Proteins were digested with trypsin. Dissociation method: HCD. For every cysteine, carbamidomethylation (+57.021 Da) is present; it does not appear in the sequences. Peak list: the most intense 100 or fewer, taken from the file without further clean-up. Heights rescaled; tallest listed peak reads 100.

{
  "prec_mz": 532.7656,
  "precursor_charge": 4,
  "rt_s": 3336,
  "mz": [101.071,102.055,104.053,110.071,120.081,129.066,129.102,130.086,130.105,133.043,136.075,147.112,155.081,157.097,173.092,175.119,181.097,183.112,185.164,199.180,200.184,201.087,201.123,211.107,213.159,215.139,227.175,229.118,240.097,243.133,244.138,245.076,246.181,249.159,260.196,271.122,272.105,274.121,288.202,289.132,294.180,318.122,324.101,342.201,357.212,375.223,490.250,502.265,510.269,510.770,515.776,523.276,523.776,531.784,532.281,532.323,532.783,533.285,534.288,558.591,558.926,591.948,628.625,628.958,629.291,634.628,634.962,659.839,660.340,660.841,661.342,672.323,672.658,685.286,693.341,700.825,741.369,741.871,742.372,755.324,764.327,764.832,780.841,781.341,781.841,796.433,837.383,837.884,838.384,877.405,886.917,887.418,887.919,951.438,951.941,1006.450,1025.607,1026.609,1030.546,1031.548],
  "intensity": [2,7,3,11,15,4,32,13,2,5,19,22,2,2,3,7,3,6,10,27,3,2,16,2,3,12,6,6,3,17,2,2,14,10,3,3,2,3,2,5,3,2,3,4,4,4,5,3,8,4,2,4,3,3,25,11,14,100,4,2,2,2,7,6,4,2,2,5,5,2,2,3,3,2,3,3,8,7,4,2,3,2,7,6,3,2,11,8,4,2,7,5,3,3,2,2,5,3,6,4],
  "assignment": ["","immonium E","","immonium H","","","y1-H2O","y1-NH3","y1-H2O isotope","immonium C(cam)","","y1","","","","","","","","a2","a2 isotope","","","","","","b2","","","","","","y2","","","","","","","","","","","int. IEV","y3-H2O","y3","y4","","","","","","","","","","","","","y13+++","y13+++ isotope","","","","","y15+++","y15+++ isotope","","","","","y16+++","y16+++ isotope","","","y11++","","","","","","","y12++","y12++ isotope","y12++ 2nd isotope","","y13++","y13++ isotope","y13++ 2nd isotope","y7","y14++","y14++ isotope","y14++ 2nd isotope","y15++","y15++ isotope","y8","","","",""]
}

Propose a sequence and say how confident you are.
IIEVLCKEHECNIDEVK [very strong, 99%]

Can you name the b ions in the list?
b2.

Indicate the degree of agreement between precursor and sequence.
Computed m/z 532.7658, giving -0.3 ppm error.

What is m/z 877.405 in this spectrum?
m/z 877.405 represents y7, namely the last 7 residues (CNIDEVK), charge 1+.